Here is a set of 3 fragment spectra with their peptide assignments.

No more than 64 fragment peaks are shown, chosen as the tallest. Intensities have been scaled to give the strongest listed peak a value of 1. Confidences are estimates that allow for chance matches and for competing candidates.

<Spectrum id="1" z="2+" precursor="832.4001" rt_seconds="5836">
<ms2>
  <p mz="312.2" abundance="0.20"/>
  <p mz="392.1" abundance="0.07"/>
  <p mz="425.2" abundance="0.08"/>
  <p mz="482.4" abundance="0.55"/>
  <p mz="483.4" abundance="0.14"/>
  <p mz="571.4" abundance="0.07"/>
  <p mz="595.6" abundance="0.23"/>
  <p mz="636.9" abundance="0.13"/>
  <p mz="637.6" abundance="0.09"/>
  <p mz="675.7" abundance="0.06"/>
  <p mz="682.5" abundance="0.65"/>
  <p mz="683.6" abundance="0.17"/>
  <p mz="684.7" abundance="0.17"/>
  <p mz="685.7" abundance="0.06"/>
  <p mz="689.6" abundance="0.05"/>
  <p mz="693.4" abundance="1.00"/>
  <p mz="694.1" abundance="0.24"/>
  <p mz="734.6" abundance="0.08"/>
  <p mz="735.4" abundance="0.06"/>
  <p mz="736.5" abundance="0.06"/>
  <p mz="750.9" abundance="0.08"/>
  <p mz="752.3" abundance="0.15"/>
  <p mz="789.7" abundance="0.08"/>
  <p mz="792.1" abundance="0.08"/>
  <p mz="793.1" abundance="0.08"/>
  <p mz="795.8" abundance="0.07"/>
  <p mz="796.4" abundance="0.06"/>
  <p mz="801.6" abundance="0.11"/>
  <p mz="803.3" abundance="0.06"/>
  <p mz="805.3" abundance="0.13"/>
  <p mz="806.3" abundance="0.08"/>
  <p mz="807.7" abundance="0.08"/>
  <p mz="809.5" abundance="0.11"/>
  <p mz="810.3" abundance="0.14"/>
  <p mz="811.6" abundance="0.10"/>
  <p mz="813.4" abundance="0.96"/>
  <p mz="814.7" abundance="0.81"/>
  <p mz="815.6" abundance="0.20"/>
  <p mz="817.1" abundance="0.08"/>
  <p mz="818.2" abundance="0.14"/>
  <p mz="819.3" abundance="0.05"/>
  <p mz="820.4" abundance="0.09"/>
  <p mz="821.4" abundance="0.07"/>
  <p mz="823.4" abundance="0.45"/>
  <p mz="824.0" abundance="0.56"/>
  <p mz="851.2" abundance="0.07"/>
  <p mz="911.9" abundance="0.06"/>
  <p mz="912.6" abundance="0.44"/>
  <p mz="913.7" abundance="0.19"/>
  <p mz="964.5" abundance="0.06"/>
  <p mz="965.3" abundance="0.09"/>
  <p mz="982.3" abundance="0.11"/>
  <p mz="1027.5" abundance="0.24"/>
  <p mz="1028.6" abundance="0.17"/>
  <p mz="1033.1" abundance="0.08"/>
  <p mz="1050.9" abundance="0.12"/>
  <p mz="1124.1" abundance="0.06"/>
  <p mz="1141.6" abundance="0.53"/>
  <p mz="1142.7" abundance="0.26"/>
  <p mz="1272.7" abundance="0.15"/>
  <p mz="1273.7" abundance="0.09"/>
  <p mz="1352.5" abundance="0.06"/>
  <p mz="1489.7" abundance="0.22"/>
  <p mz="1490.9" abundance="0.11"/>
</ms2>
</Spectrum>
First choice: YDLMNDVMSLGIHR, 99%
Matched peaks: y12²⁺ at 693.4, y7 at 813.4, y6 at 682.5, y4 at 482.4, y10 at 1141.6, p-H2O²⁺ at 823.4, y8 at 912.6, y10 13C at 1142.7, y9 at 1027.5, y5 at 595.6, b13 at 1489.7, y2 at 312.2, y8 13C at 913.7, y6 13C at 683.6, y9 13C at 1028.6, b6 at 752.3, y11 at 1272.7, y4 13C at 483.4, y11²⁺ at 636.9, b8 at 982.3, y11 13C at 1273.7, y13²⁺ at 750.9, y3 at 425.2, y10²⁺ at 571.4, b3 at 392.1, y7-NH3 at 796.4, b12 at 1352.5, b8-H2O at 964.5

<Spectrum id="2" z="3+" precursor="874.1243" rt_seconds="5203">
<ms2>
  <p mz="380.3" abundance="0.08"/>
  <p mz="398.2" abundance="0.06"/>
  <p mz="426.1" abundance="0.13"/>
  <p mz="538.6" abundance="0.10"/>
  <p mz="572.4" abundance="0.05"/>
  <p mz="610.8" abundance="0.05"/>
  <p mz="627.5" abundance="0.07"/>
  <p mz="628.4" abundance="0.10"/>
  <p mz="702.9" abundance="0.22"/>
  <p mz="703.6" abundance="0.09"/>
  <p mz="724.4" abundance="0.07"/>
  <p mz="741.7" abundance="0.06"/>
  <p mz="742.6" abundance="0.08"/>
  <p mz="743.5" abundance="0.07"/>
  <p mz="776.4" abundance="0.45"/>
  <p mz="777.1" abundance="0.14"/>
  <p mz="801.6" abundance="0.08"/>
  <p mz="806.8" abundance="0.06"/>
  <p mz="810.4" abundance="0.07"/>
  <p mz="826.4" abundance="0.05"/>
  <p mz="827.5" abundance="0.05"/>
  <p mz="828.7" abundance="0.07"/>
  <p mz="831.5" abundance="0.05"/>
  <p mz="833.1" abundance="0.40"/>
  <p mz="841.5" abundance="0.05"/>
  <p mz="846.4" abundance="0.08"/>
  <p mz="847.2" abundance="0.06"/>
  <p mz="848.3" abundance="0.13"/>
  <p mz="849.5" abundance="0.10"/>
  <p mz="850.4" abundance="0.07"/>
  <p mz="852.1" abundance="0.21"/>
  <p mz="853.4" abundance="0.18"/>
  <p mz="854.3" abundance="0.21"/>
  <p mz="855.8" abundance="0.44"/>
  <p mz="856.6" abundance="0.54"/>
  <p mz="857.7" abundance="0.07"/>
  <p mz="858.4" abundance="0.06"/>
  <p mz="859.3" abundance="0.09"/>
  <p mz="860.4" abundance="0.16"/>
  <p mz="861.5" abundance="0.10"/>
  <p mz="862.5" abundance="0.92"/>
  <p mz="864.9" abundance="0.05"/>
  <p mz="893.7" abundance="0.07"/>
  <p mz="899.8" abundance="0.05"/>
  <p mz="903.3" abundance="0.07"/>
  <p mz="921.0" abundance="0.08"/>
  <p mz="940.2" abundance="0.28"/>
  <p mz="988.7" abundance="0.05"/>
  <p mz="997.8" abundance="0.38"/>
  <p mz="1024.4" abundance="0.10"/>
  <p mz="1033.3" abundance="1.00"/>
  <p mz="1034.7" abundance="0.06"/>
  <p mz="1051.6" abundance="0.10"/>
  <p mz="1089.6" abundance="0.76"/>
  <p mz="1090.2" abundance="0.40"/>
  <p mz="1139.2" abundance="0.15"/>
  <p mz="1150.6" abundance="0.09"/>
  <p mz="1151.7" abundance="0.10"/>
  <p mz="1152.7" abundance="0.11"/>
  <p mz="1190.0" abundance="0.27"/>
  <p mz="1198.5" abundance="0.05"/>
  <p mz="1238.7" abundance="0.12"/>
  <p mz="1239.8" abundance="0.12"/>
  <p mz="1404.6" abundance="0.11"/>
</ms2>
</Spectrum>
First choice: QNTVIADTLIFPTNQASPHHIFR, 99%
Matched peaks: y18²⁺ at 1033.3, y19²⁺ at 1089.6, y13²⁺ at 776.4, b16-H2O²⁺ at 855.8, y14²⁺ at 833.1, y17²⁺ at 997.8, y16²⁺ at 940.2, y21²⁺ at 1190.0, y12²⁺ at 702.9, y20²⁺ at 1139.2, b4-NH3 at 426.1, y12 at 1404.6, b10-H2O at 1051.6, b7-H2O at 724.4, b6 at 627.5, b11-H2O at 1198.5, b8-NH3 at 826.4, y22³⁺ at 831.5, y4 at 572.4, y17-H2O²⁺ at 988.7

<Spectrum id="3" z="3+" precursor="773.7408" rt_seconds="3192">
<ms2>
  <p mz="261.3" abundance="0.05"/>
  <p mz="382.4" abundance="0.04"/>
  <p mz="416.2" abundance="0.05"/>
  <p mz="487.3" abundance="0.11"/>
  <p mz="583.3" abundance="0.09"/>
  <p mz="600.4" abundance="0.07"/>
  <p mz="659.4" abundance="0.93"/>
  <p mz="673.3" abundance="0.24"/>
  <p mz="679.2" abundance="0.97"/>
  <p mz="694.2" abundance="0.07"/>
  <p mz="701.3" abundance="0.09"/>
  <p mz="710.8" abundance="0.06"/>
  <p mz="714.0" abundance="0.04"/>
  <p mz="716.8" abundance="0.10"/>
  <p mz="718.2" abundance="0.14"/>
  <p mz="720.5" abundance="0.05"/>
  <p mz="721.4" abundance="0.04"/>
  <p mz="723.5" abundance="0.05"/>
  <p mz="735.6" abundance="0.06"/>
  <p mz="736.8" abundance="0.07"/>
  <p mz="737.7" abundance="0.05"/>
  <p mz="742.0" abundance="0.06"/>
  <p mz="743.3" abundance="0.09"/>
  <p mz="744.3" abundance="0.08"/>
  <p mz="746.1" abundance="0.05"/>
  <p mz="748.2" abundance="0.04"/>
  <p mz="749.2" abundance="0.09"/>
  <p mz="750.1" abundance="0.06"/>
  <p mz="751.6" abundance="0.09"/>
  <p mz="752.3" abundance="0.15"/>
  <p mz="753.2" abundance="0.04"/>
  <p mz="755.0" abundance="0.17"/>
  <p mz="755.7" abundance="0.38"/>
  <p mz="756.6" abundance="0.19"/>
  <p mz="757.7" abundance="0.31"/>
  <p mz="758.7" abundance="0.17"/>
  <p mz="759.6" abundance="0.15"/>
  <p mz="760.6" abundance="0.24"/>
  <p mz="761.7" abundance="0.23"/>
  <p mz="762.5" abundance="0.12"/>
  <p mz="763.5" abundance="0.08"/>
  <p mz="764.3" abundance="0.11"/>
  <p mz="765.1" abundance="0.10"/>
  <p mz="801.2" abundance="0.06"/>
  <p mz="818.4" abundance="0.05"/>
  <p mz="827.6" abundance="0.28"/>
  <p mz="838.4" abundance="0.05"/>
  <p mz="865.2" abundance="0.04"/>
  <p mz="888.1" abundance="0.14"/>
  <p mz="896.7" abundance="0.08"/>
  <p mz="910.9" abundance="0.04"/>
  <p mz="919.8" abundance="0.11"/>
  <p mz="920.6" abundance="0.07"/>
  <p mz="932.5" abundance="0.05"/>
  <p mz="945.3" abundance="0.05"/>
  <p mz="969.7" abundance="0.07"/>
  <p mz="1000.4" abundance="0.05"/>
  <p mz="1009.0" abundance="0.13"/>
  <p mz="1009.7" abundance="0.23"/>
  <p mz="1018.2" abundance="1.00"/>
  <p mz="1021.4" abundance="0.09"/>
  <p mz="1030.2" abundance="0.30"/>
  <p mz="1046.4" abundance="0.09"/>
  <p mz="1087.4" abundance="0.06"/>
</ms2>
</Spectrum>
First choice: GNIPVGKPGSGATHNTLGATLDNK, 99%
Matched peaks: y21²⁺ at 1018.2, y21³⁺ at 679.2, b22²⁺ at 1030.2, y17²⁺ at 827.6, y23³⁺ at 755.0, y7 at 718.2, y21-H2O²⁺ at 1009.0, y19²⁺ at 919.8, y22³⁺ at 716.8, y7-NH3 at 701.3, y10 at 1046.4, y20²⁺ at 969.7, y9 at 932.5, y2 at 261.3

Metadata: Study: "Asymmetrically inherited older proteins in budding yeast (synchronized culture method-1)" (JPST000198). The sample derives from Saccharomyces cerevisiae. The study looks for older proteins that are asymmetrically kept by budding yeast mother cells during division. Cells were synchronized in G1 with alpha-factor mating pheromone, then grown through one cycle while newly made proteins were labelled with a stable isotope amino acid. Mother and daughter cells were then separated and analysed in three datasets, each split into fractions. The digesting enzyme was trypsin. Measurements were performed with LTQ Orbitrap as the instrument. Low-resolution MS/MS; allow 0.5 m/z on fragment masses.